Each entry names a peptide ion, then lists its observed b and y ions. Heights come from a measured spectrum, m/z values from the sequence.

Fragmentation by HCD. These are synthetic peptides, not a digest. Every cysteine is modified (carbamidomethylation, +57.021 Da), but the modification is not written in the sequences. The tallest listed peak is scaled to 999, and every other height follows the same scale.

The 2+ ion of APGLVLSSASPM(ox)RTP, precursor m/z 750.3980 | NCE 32
116.071 50 y1
169.097 220 b2
217.118 40 y2
226.119 609 b3
339.203 859 b4
373.219 70 y3
438.271 849 b5
520.255 20 y4
551.355 310 b6
617.308 390 y5
638.387 70 b7
642.342 60 b13(2+)
692.866 140 b14(2+)
704.340 330 y6
714.879 180 y14(2+)
725.419 40 b8
775.377 250 y7
796.456 40 b9
862.409 440 y8
883.488 60 b10
949.441 999 y9
1062.525 999 y10
1161.593 490 y11
1274.677 30 y12
1331.699 150 y13

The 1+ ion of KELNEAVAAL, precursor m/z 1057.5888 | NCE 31
258.145 120 b2
371.229 170 b3
485.272 70 b4
614.314 360 b5
685.352 709 b6
784.420 999 b7
855.457 749 b8
926.494 519 b9

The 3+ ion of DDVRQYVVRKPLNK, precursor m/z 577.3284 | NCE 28
147.113 400 y1
261.156 300 y2
471.293 50 y4
614.289 100 b5
622.877 100 y10(2+)
630.346 200 b10(2+)
735.415 600 b12(2+)
777.353 100 b6
792.436 999 b13(2+)